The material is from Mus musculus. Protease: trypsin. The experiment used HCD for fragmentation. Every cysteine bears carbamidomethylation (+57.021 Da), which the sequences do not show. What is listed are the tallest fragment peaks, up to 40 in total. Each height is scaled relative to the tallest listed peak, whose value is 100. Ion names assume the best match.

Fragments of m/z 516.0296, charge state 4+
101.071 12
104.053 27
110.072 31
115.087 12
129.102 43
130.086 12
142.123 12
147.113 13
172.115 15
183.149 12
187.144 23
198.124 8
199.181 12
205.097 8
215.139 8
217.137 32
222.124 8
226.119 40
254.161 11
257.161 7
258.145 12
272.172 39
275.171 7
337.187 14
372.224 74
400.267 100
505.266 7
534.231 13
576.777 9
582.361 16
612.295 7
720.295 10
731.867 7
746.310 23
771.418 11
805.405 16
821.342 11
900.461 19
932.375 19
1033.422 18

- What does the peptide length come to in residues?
  17 amino acid residues.

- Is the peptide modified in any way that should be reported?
  Yes, it has deamidation on N9.

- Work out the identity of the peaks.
  147.113 -> y1; 275.171 -> y2; 372.224 -> y3; 582.361 -> y5; 771.418 -> b6; 900.461 -> b7; 576.777 -> b9++; 612.295 -> b10++; 129.102 -> y1-H2O; 130.086 -> y1-NH3; 257.161 -> y2-H2O; 258.145 -> y2-NH3; 217.137 -> a2; 101.071 -> imm(Q); 104.053 -> imm(M); 110.072 -> imm(H)

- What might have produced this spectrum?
  MLQRIEEHN[+0.9840]AKQPLPQK
Match confidence: 95%

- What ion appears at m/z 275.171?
  The ion y2 accounts for m/z 275.171: the last 2 residues (QK), charge 1+.

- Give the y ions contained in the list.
  y1, y2, y3 and y5.

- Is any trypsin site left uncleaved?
  Missed sites: 2, after R4 and K11.